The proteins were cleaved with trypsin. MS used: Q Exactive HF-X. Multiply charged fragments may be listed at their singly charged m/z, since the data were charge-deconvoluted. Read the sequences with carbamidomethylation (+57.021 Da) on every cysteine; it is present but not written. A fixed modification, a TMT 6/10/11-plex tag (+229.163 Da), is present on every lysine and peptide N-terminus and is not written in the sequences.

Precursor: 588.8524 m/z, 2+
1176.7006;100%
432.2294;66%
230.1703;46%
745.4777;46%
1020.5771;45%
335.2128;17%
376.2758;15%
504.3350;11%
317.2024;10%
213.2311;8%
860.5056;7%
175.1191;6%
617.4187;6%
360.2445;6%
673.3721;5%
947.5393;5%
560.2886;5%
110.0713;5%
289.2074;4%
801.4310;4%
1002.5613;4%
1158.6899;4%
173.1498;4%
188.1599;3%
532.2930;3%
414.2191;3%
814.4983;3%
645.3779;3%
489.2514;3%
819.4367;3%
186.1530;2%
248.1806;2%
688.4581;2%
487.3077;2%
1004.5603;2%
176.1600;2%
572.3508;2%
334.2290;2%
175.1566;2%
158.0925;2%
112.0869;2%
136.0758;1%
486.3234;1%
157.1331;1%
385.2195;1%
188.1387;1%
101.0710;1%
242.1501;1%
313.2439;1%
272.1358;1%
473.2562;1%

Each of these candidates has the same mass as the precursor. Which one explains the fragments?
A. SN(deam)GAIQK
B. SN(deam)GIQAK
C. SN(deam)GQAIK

Option A.

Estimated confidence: 99%
Interpreted peaks: 101.0710 immonium Q, 230.1703 cleaved tag, 242.1501 GAI internal, 289.2074 a1, 317.2024 b1, 376.2758 y1, 414.2191 b2-H2O, 432.2294 b2, 486.3234 y2-H2O, 487.3077 y2-NH3, 489.2514 b3, 504.3350 y2, 532.2930 a4, 560.2886 b4, 617.4187 y3, 645.3779 a5, 673.3721 b5, 688.4581 y4, 745.4777 y5, 801.4310 b6, 860.5056 y6, 1176.7006 prec